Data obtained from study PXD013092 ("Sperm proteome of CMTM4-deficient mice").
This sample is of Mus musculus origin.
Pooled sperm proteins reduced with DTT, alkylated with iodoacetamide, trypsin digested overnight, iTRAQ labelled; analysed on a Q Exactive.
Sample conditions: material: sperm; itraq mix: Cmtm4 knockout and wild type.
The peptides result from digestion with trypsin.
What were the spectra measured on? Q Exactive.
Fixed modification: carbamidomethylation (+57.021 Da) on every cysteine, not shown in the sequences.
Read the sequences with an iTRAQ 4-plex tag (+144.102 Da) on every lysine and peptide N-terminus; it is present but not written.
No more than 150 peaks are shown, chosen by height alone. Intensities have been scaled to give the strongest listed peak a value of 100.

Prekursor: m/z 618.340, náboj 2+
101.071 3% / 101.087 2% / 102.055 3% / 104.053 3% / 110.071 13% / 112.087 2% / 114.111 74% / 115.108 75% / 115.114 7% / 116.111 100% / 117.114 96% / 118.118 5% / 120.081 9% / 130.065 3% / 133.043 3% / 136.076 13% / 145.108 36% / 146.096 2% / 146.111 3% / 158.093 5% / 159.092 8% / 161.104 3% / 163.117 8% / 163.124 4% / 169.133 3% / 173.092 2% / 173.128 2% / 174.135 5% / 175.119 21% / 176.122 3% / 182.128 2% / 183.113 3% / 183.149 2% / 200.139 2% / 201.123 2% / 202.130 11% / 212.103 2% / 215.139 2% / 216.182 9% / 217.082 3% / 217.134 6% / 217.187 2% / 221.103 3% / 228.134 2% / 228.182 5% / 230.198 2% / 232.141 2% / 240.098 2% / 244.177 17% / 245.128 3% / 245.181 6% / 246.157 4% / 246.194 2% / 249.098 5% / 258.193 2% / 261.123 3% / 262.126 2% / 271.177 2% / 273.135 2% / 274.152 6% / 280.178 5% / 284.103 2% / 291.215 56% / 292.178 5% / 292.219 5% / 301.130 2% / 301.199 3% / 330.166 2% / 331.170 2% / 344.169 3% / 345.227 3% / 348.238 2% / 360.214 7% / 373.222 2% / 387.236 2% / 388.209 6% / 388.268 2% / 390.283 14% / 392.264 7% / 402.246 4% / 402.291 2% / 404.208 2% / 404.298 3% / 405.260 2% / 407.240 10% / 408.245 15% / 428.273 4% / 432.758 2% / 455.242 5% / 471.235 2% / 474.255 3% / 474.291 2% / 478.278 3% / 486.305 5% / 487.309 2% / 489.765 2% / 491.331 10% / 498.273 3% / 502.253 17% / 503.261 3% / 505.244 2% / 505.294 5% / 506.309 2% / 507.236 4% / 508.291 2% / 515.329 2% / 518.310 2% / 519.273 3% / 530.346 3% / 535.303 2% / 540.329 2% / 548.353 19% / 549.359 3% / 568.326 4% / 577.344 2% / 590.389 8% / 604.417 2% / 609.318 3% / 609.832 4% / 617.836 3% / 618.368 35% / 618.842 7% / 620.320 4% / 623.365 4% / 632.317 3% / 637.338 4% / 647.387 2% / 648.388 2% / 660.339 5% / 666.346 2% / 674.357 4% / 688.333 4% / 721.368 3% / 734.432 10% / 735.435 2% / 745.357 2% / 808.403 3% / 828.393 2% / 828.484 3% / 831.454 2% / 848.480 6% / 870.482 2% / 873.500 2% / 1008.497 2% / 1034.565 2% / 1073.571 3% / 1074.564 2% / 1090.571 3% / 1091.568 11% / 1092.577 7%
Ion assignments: y1+ +K (291.22) | y2+ +V (390.28) | y3+ +T (491.33) | y4+ +G (548.35) | y5+ +W (734.43) | y6+ +N (848.48) | b1+ +G (202.13) | b2+ +W (388.21) | b3+ +N (502.25) | b4+ +W (688.33) | b5+ +G (745.36) | y4-H2O+ (530.35) | y6-NH3+ (831.45) | b6-H2O+ (828.39) | a1+ (174.14) | a2+ (360.21) | a3+ (474.26) | a4+ (660.34) | precursor-NH3++ (609.83) | imm(W) (159.09) | tag ion (145.11) | reporter ion (114.11) | reporter ion (115.11) | reporter ion (115.11) | reporter ion (116.11) | reporter ion (117.11) | reporter ion isotope (118.12) | tag ion isotope (146.11) | y1+ isotope (292.22) | b3+ isotope (503.26) | y4+ isotope (549.36) | y5+ isotope (735.44)
Top candidate: GWNWGTVK
Conf.: high
Modifications: only the fixed ones
Elemental formula: C53[13C]6H86N14[15N]2O13
Calculated mass: 1234.6702 Da
From protein: FACT complex subunit SSRP1 (Ssrp1, Q08943)
Location: 106-113
Neutral mass: 1234.665 Da